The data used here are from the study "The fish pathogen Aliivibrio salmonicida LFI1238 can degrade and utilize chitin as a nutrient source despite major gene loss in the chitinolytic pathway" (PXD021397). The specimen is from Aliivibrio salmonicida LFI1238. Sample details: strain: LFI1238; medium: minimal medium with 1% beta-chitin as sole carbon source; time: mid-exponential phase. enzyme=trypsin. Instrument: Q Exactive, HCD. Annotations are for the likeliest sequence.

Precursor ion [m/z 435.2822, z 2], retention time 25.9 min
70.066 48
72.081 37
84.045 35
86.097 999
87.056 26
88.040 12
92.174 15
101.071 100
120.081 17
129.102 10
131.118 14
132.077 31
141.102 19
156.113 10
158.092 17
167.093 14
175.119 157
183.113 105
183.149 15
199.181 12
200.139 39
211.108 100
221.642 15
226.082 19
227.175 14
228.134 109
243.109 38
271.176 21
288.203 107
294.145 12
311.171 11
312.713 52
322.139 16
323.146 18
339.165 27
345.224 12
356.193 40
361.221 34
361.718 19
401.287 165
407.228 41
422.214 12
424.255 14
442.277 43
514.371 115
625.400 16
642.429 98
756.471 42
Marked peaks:
* 175.119 = y1+
* 288.203 = y2+
* 401.287 = y3+
* 514.371 = y4+
* 642.429 = y5+
* 756.471 = y6+
* 228.134 = b2+
* 356.193 = b3+
* 158.092 = y1-NH3+
* 271.176 = y2-NH3+
* 625.400 = y5-NH3+
* 211.108 = b2-NH3+
* 339.165 = b3-NH3+
* 200.139 = a2+
* 199.181 = internal-LL-CO
* 227.175 = internal-LL
* 243.109 = internal-NQ
* 84.045 = imm Q-NH3
* 86.097 = imm L/I
* 87.056 = imm N
* 101.071 = imm Q
ID: LNQLLLR
Est. probability: 0.99
Next best: nothing close
PTMs: none
Chemical formula: C39H72N12O10
Monoisotopic mass: 868.5494 Da
Share of listed intensity explained: 77%
Bonds covered: 6 of 6
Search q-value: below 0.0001
Observed mass: 868.550 Da
Residues the ladder does not order: none